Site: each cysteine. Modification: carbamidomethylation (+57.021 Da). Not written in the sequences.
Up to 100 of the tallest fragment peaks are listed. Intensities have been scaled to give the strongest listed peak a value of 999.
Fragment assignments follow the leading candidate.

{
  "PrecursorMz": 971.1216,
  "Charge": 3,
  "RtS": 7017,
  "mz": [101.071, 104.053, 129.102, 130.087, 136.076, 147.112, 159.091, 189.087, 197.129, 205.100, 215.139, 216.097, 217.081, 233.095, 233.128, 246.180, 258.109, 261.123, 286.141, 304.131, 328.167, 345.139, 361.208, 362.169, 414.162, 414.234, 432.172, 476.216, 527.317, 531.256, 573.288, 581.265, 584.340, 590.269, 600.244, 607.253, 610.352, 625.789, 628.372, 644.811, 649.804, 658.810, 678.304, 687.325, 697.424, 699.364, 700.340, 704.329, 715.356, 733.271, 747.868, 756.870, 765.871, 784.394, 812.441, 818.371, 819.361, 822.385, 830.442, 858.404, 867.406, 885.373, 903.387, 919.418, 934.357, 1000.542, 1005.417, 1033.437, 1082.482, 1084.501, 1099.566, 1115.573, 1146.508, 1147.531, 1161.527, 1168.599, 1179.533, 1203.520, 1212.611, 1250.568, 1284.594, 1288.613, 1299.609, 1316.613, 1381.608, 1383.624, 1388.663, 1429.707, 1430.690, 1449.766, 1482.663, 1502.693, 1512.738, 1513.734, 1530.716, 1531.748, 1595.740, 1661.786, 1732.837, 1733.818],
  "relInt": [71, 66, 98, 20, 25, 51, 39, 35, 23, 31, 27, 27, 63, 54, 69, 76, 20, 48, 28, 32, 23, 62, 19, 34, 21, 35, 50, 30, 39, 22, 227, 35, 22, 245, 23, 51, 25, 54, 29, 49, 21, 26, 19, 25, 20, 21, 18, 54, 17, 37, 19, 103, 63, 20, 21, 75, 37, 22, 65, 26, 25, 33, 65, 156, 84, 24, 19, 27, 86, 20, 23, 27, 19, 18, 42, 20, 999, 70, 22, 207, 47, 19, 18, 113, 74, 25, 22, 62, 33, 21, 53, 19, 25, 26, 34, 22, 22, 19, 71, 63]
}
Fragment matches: y1 at 147.11, y2 at 246.18, y3 at 361.21, y5 at 573.29, y6 at 704.33, y7 at 818.37, y8 at 919.42, y9 at 1082.48, y10 at 1179.53, y10++ at 590.27, y11 at 1250.57, y11++ at 625.79, y12 at 1381.61, y13 at 1482.66, y14 at 1595.74, b2 at 217.08, b3 at 345.14, b4 at 432.17, b6 at 733.27, b8 at 903.39, b10 at 1146.51, b11 at 1203.52, b12 at 1316.61, b12++ at 658.81, b13 at 1429.71, b13++ at 715.36, b14++ at 765.87, b15 at 1661.79, b16 at 1732.84, y1-H2O at 129.10, y1-NH3 at 130.09, y10-H2O at 1161.53, y10-H2O++ at 581.27, b4-H2O at 414.16, b5-H2O at 600.24, b8-H2O at 885.37, b12-H2O++ at 649.80, b14-H2O at 1512.74, b14-NH3 at 1513.73, b14-H2O++ at 756.87, b15-H2O++ at 822.39, b16-NH3++ at 858.40, a2 at 189.09, a12 at 1288.61, internal LT-H2O at 197.13, internal TM-CO at 205.10, internal LT at 215.14, internal QS at 216.10, internal TM at 233.10, internal PY-CO at 233.13, internal EQ at 258.11, internal PY at 261.12, internal DGL at 286.14, internal TMA at 304.13, internal PYT at 362.17, internal DGLK at 414.23, internal PYTN at 476.22, internal PYTNM at 607.25, Q immonium at 101.07, M immonium at 104.05, Y immonium at 136.08, W immonium at 159.09
Sequence: SEQSWDGLKDGILTMAPYTNMPDDVK - near certain, 99%
PTMs: none | Elemental formula: C126H195N31O44S2 | Calculated mass: 2910.3416 Da | Intensity explained: 80% | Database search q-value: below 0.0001 | Order not fixed by the main ion series: S1-E2, W5-D6, G7-L8, K9-D10, P22-D23

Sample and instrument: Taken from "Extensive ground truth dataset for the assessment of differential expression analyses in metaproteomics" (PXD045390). The enzyme used for digestion was trypsin. Mass spectrometer Orbitrap Exploris 480, fragmentation HCD.